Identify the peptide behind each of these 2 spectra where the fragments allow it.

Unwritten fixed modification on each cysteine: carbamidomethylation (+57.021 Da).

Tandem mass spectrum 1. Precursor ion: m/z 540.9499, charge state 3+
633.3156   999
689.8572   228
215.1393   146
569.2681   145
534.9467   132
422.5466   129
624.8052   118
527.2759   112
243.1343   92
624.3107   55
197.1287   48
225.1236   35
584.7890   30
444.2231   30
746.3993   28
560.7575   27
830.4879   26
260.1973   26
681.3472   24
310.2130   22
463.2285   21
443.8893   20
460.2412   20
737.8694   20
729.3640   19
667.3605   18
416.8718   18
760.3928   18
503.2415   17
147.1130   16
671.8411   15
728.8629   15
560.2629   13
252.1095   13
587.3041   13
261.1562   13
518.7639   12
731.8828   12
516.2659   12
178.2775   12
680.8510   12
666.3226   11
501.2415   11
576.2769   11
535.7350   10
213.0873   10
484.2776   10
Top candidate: ELIPDTSRRYENK
Reliability: low
Next best: ELLPDTSRRYENK (low)
The sequence fits with Ile and with Leu.
Peak assignments (best match): 147.1130 -> y1, 213.0873 -> int. PD, 215.1393 -> a2, 225.1236 -> b2-18, 243.1343 -> b2, 261.1562 -> y2, 422.5466 -> y10^3+, 460.2412 -> y11^3+, 518.7639 -> y8-17^2+, 527.2759 -> y8^2+, 534.9467 -> precursor-18^3+, 576.2769 -> y9-17^2+, 584.7890 -> y9^2+, 624.3107 -> y10-18^2+, 624.8052 -> y10-17^2+, 633.3156 -> y10^2+, 671.8411 -> b11-18^2+, 680.8510 -> b11^2+, 681.3472 -> y11-17^2+, 689.8572 -> y11^2+, 728.8629 -> b12-18^2+, 729.3640 -> b12-18^2+ 13C, 737.8694 -> b12^2+, 746.3993 -> y12^2+

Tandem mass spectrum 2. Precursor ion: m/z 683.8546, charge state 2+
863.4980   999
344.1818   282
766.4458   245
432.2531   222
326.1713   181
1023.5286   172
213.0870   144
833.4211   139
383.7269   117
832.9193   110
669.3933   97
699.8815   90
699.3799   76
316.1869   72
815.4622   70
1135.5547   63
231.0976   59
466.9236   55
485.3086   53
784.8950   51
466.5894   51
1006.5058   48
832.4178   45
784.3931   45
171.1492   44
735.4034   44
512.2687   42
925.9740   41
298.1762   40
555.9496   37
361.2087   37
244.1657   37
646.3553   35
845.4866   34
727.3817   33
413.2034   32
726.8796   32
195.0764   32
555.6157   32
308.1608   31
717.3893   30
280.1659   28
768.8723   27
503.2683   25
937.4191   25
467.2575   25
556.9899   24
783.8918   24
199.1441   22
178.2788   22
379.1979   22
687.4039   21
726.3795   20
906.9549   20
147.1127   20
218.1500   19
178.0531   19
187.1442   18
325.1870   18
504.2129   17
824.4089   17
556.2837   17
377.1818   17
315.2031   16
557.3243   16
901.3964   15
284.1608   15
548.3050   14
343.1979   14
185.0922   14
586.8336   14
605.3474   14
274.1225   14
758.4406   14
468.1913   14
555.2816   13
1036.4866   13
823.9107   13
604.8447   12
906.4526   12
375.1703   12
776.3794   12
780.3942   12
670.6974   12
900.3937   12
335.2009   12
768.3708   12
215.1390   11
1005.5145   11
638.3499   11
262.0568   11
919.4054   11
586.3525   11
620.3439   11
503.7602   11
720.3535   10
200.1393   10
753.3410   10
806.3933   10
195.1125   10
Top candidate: [+42.0106]-STLCPPPSPAVAK
Reliability: low
Next best: [+42.0106]-STICPPPSPAVAK (low)
The sequence fits with Ile and with Leu.
Peak assignments (best match): 147.1127 -> y1, 185.0922 -> int. PS, 187.1442 -> int. TL-28, 195.1125 -> int. PP, 200.1393 -> y2-18, 213.0870 -> b2-18, 215.1390 -> int. TL, 218.1500 -> y2, 231.0976 -> b2, 274.1225 -> int. LC, 316.1869 -> a3, 326.1713 -> b3-18, 335.2009 -> y7^2+, 344.1818 -> b3, 375.1703 -> int. TLC, 379.1979 -> int. PPPS, 383.7269 -> y8^2+, 432.2531 -> y9^2+, 485.3086 -> y5, 503.2683 -> y10-18^2+, 503.7602 -> y10-17^2+, 504.2129 -> b4, 512.2687 -> y10^2+, 669.3933 -> y7, 766.4458 -> y8, 845.4866 -> y9-18, 863.4980 -> y9, 1005.5145 -> y10-18, 1006.5058 -> y10-17, 1023.5286 -> y10
Looks chimeric with: VVYLRCTGGEVGATSALAPK, charge 3, m/z 683.70; its peaks: 199.1441 -> b2, 244.1657 -> y2, 315.2031 -> y3, 586.3525 -> y6, 687.4039 -> y7, 758.4406 -> y8, 815.4622 -> y9, 1135.5547 -> b10

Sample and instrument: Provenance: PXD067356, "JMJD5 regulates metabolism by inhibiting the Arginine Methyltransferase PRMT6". Organisms in this study: Homo sapiens and Mus musculus. The sample: genotype: JMJD5 wild type. Proteolytic enzyme: trypsin. Run on Orbitrap Fusion Lumos, fragmented with HCD.